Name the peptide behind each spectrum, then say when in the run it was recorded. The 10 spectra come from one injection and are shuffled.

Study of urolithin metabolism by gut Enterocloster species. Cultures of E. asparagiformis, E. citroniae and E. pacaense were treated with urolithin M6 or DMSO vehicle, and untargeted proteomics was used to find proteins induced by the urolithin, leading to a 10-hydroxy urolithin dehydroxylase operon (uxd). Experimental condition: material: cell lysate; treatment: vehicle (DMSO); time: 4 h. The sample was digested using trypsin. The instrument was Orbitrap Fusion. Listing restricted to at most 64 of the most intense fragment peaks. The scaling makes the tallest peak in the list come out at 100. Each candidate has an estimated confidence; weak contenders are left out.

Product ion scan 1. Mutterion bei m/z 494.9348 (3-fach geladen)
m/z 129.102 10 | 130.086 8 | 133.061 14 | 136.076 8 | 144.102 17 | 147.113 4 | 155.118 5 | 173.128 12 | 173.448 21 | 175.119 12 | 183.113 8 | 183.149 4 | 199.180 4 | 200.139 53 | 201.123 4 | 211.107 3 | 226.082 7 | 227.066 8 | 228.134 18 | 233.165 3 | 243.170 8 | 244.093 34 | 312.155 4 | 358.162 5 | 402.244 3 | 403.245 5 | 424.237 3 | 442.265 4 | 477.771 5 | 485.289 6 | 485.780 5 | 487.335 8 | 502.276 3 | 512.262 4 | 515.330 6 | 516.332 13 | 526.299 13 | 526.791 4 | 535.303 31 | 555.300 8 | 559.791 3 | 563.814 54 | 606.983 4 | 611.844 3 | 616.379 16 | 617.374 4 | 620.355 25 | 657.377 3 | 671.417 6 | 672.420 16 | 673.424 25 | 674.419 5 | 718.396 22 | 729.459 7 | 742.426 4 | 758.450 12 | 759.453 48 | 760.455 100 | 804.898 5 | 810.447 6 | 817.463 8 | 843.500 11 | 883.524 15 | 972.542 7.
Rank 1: DQLGPENLEALKR (0.99)
Explained peaks:
mz,ion
563.81,y10++
200.14,y3-NH3++
244.09,b2
535.30,y9++
620.36,y11++
616.38,y5
526.30,y9-H2O++
175.12,y1
843.50,y7
227.07,b2-NH3
555.30,y10-NH3++
487.34,y4
729.46,y6
972.54,y8
226.08,b2-H2O
477.77,y8-H2O++
442.27,internal EALK
526.79,y9-NH3++
611.84,y11-NH3++
RT (min): 82.1

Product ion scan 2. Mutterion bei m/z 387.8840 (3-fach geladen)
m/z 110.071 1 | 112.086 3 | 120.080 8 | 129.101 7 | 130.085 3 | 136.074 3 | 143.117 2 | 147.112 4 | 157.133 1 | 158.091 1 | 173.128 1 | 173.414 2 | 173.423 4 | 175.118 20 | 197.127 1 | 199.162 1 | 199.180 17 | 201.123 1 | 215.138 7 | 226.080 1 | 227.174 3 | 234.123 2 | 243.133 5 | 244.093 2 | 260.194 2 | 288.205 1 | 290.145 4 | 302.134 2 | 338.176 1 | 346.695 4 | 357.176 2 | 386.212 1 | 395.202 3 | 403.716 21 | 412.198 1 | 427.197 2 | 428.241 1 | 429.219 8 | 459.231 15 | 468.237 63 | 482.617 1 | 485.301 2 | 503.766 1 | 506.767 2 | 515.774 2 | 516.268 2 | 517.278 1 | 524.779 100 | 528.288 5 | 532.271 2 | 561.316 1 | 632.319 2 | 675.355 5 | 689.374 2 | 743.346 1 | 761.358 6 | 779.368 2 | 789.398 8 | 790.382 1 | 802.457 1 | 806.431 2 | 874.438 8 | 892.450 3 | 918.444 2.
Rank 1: ILENFVRDR (0.99)
Explained peaks:
mz,ion
524.78,y8++
468.24,y7++
403.72,y6++
175.12,y1
199.18,a2
459.23,y7-H2O++
120.08,immonium F
789.40,y6-NH3
429.22,y3-NH3
215.14,internal LE-CO
675.36,y5-NH3
243.13,internal LE
528.29,y4-NH3
346.70,y5++
290.15,y2
227.17,b2
395.20,y6-NH3++
112.09,immonium R-NH3
516.27,y8-NH3++
515.77,y8-H2O++
918.44,y7-NH3
357.18,internal LEN
806.43,y6
244.09,internal EN
226.08,internal EN-H2O
158.09,y1-NH3
RT (min): 70.5

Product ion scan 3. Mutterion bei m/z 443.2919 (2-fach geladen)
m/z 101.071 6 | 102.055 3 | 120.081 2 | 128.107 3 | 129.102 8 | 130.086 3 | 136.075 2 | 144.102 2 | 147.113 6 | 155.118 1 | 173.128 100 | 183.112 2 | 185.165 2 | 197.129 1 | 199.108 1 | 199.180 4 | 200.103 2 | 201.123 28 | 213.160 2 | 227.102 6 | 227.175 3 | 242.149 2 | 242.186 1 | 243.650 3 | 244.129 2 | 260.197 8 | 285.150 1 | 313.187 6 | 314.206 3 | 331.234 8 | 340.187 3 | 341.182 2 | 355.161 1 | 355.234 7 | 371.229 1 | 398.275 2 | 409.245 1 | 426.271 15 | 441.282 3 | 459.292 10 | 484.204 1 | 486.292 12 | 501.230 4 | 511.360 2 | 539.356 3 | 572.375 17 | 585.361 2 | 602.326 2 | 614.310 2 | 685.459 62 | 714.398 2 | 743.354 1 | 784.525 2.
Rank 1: TVLIQALK (0.99)
Explained peaks:
mz,ion
173.13,a2
685.46,y6
201.12,b2
572.38,y5
426.27,internal LIQA
459.29,y4
129.10,y1-H2O
331.23,y3
260.20,y2
355.23,internal LIQ
313.19,internal IQA
101.07,immonium Q
147.11,y1
199.18,internal LI-CO
441.28,y4-H2O
130.09,y1-NH3
314.21,b3
227.18,internal LI
200.10,internal QA
185.17,internal VL-CO
784.53,y7
213.16,internal VL
242.15,internal IQ
183.11,b2-H2O
242.19,y2-H2O
RT (min): 81.0

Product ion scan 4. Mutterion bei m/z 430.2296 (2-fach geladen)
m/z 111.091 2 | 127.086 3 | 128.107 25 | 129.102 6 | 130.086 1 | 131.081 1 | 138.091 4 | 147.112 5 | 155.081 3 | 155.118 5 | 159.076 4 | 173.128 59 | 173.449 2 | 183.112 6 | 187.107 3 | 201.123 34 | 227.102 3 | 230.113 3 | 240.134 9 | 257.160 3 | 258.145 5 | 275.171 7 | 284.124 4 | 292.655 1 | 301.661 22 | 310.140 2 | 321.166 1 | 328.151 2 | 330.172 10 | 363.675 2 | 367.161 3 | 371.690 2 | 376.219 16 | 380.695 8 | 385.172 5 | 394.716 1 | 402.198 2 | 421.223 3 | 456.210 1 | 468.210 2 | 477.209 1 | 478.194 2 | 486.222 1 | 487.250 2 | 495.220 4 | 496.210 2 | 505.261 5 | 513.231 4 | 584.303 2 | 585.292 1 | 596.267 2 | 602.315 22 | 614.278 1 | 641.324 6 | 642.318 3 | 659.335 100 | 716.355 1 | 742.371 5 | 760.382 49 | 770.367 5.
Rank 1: VTGPETQK (0.99)
Explained peaks:
mz,ion
659.34,y6
173.13,a2
760.38,y7
201.12,b2
602.32,y5
301.66,y5++
376.22,y3
330.17,y6++
240.13,b3-H2O
380.70,y7++
275.17,y2
641.32,y6-H2O
183.11,b2-H2O
129.10,y1-H2O
505.26,y4
742.37,y7-H2O
147.11,y1
258.15,b3
385.17,internal TGPE
159.08,internal TG
284.12,internal GPE
155.08,internal GP
127.09,internal GP-CO
257.16,y2-H2O
227.10,internal PE
421.22,precursor-H2O++
230.11,internal TQ
310.14,internal PET-H2O
487.25,y4-H2O
371.69,y7-H2O++
584.30,y5-H2O
328.15,internal PET
131.08,internal TG-CO
130.09,y1-NH3
456.21,internal PETQ
585.29,b6
321.17,y6-H2O++
292.66,y5-H2O++
RT (min): 23.7

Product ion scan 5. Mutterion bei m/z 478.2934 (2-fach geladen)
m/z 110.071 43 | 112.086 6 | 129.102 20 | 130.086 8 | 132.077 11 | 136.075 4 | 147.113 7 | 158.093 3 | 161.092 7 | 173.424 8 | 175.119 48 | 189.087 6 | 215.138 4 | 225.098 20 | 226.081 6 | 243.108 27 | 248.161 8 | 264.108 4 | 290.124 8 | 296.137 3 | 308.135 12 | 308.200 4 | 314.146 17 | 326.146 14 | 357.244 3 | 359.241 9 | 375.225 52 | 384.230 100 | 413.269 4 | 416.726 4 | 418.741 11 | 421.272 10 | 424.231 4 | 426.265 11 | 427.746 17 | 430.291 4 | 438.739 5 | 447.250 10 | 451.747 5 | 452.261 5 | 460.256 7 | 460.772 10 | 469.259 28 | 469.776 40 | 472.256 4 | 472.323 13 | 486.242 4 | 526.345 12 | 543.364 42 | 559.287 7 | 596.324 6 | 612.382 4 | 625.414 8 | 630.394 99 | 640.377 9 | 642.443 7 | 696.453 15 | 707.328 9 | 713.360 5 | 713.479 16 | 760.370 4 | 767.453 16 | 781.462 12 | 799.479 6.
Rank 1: NQAVLVRR (0.99)
Explained peaks:
mz,ion
175.12,y1
543.36,y4
469.78,precursor-NH3++
243.11,b2
225.10,b2-H2O
314.15,b3
713.48,y6
696.45,y6-NH3
781.46,b7
526.35,y4-NH3
421.27,y7++
625.41,y5-NH3
642.44,y5
112.09,immonium R-NH3
226.08,b2-NH3
413.27,y3-NH3
430.29,y3
296.14,b3-H2O
158.09,y1-NH3
357.24,y6++
Probable second peptide in the scan: TSHSAILAR [z=2] - b2 189.09, b3 326.15, y3 359.24, y4 472.32, y6 630.39, y7 767.45
RT (min): 32.6

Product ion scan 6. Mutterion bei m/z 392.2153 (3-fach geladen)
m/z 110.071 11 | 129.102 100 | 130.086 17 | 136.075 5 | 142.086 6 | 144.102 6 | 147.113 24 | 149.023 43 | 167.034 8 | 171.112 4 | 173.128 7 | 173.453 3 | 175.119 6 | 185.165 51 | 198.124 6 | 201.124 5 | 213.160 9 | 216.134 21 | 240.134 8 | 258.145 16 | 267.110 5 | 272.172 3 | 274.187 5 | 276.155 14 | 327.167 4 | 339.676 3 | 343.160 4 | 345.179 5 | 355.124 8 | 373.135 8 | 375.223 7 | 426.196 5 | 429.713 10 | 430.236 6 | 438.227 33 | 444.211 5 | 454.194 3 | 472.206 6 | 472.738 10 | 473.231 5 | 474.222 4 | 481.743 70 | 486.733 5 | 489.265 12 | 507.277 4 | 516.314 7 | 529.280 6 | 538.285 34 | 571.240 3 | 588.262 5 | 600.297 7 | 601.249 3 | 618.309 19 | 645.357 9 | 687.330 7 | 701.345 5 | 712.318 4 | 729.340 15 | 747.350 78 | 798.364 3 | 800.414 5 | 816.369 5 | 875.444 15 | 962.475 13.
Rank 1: VLSKEENVEK (0.99)
Explained peaks:
mz,ion
129.10,y1-H2O
747.35,y6
481.74,y8++
185.17,a2
538.29,y9++
438.23,y7++
147.11,y1
216.13,internal SK
618.31,y5
130.09,y1-NH3
258.15,y2-H2O
729.34,y6-H2O
875.44,y7
276.16,y2
962.48,y8
489.27,y4
429.71,y7-NH3++
472.74,y8-H2O++
213.16,b2
373.14,internal EEN
355.12,internal EEN-H2O
375.22,y3
173.13,internal LS-CO
600.30,y5-H2O
472.21,internal EENV
529.28,y9-H2O++
198.12,internal SK-H2O
473.23,y8-NH3++
201.12,internal LS
345.18,internal SKE
800.41,b7
327.17,internal SKE-H2O
474.22,internal SKEE
343.16,internal ENV
RT (min): 28.7

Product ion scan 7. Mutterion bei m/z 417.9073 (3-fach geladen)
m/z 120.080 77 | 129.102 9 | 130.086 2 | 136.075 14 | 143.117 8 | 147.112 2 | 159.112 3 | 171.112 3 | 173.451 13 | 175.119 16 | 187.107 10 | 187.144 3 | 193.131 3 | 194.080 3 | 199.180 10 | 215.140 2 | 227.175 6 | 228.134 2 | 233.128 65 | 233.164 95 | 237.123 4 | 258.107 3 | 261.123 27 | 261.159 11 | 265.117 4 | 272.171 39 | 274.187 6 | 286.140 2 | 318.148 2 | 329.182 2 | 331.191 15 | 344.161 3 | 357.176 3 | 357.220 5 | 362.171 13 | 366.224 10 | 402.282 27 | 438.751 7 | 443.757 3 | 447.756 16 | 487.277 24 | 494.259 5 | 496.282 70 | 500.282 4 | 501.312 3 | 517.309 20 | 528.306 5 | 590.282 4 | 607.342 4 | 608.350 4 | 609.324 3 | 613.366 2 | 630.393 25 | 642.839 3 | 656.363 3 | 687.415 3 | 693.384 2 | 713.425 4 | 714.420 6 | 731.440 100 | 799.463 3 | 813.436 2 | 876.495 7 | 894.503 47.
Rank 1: FIPYTLDKVR (0.99)
Explained peaks:
mz,ion
731.44,y6
233.16,a2
120.08,immonium F
496.28,y8++
233.13,internal PY-CO
894.50,y7
261.12,internal PY
402.28,y3
630.39,y5
487.28,y8-H2O++
517.31,y4
447.76,y7++
175.12,y1
331.19,y8+++
136.08,immonium Y
362.17,internal PYT
261.16,b2
366.22,y6++
438.75,y7-H2O++
876.50,y7-H2O
274.19,y2
714.42,y6-NH3
357.22,y6-H2O++
265.12,internal YT
237.12,internal YT-CO
590.28,internal PYTLD
713.43,y6-H2O
500.28,y4-NH3
187.14,internal TL-CO
344.16,internal PYT-H2O
193.13,y3-NH3++
215.14,internal TL
613.37,y5-NH3
RT (min): 81.2

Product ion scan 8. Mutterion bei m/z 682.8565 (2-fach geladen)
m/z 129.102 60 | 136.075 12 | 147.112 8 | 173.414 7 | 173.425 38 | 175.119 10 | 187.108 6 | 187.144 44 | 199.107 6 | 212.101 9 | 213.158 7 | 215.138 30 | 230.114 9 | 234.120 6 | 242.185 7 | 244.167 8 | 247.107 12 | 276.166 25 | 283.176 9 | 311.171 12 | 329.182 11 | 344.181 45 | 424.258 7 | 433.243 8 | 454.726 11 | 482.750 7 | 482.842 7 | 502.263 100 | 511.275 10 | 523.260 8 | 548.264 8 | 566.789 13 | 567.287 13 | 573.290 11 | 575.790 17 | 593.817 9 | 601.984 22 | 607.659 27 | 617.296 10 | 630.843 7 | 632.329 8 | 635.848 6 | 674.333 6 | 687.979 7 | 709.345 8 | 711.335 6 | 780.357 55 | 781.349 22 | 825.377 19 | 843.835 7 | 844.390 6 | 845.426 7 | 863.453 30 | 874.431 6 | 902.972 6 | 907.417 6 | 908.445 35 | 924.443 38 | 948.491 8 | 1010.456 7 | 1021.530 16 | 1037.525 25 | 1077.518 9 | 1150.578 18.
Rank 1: TIELKYDPETR (0.99)
Explained peaks:
mz,ion
502.26,y4
780.36,y6
344.18,b3
187.14,a2
908.45,y7
863.45,b7
215.14,b2
276.17,y2
1150.58,y9
575.79,y9++
1021.53,y8
567.29,y9-NH3++
566.79,y9-H2O++
136.08,immonium Y
454.73,y7++
175.12,y1
617.30,y5
511.28,y8++
632.33,y10++
242.19,internal LK
845.43,b7-H2O
674.33,precursor-NH3++
RT (min): 68.2

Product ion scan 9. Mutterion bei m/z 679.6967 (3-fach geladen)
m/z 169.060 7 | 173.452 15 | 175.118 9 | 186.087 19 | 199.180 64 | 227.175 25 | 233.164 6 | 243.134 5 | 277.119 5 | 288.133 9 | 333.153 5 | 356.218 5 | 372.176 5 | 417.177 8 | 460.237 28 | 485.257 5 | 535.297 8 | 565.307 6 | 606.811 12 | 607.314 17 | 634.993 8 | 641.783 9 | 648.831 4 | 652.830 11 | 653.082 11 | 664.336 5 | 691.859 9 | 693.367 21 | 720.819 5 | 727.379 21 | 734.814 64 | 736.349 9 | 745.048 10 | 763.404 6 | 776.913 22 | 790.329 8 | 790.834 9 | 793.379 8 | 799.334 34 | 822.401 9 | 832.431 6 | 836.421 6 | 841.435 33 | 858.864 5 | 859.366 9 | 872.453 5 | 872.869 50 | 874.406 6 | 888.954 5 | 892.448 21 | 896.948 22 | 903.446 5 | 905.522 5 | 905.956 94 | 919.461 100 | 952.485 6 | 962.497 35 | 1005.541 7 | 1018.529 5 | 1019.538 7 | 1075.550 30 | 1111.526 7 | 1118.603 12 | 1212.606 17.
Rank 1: ILEEVAGLHGVPEGAYNIR (0.99)
Explained peaks:
mz,ion
919.46,y8
905.96,y17++
199.18,a2
962.50,y18++
841.44,y16++
1075.55,y10
460.24,y8++
227.18,b2
776.91,y15++
896.95,y17-H2O++
693.37,y6
727.38,y14++
607.31,y11++ M+1
1212.61,y11
606.81,y11++
822.40,y7
691.86,y13++
175.12,y1
832.43,y16-H2O++
565.31,y4
243.13,internal LE
485.26,b4
372.18,internal LEE
356.22,b3
1018.53,y9
RT (min): 100.8

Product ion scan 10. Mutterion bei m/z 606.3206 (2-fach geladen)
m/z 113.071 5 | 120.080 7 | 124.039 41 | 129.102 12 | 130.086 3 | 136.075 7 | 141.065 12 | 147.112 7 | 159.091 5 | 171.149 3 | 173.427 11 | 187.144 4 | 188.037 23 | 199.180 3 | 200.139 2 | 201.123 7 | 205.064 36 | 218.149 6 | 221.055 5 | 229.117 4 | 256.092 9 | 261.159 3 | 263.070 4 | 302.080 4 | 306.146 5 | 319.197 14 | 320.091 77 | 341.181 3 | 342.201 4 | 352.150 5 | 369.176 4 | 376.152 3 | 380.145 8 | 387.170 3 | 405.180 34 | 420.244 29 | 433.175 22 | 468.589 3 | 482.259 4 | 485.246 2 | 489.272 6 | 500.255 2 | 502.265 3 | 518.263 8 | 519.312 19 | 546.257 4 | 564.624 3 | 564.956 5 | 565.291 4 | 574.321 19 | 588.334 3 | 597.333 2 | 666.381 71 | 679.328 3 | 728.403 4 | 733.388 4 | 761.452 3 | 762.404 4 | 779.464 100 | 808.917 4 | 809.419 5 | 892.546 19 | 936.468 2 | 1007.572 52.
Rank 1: GM[+15.9949]DIIFVTTAK (0.99)
Explained peaks:
mz,ion
779.46,y7
320.09,b3
666.38,y6
1007.57,y9
205.06,b2
405.18,a4
420.24,y4
433.18,b4
519.31,y5
574.32,precursor-CH4SO++
892.55,y8
319.20,y3
129.10,y1-H2O
141.07,b2-CH4SO
256.09,b3-CH4SO
518.26,a5
201.12,y2-NH3
120.08,immonium F
147.11,y1
489.27,internal DIIF
218.15,y2
342.20,internal DII
263.07,internal M[+15.9949]D
302.08,b3-H2O
369.18,b4-CH4SO
482.26,b5-CH4SO
229.12,internal DI
546.26,b5
261.16,internal IF
376.15,internal M[+15.9949]DI
130.09,y1-NH3
761.45,y7-H2O
200.14,y2-H2O
RT (min): 90.2